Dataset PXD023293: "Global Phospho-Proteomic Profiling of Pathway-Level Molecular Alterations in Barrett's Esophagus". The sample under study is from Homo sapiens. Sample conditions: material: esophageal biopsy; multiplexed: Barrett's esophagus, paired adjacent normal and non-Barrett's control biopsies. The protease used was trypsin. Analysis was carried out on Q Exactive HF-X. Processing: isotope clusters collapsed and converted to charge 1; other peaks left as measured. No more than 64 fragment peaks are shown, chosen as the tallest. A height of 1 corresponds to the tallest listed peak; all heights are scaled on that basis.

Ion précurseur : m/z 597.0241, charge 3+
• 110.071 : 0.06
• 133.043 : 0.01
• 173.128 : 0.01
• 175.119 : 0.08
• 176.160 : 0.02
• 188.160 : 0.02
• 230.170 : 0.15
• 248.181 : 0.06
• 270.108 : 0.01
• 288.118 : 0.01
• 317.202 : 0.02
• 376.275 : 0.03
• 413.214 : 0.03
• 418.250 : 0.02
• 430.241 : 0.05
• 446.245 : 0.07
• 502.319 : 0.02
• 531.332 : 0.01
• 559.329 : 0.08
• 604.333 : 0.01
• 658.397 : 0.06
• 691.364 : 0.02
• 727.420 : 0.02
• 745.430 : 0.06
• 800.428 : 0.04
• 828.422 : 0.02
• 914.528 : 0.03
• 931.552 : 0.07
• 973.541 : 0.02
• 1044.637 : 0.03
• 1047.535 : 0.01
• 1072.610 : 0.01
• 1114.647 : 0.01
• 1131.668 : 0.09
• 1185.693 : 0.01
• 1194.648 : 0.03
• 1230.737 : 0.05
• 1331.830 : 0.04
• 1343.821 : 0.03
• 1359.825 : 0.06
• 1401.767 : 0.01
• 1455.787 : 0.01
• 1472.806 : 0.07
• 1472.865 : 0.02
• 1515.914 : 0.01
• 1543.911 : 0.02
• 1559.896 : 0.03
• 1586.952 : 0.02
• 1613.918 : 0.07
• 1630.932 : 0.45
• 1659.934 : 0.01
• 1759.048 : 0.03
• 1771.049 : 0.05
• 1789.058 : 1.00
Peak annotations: 175.119 (y1); 430.241 (y4); 931.552 (y7); 1044.637 (y8); 1131.668 (y9); 1230.737 (y10); 1343.821 (y11); 1472.865 (y12); 317.202 (b1); 446.245 (b2); 559.329 (b3); 658.397 (b4); 745.430 (b5); 1359.825 (b9); 1543.911 (b11); 413.214 (y4-NH3); 914.528 (y7-NH3); 1114.647 (y9-NH3); 727.420 (b5-H2O); 418.250 (a2); 531.332 (a3); 1331.830 (a9); 1515.914 (a11); 1789.058 (parent); 502.319 (GSK(+229.16) internal); 230.170 (tag ion)
Matches:
* (+229.16)-SELVSIGSK(+229.16)PSAR: almost certain
Theoretical neutral mass: 1788.0511 Da; Error: -0.3 ppm; Matched intensity: 64%; Measured neutral mass: 1788.050 Da; Termini: one end was not made by the enzyme; Residues the ladder does not order: G7-K9, P10-S11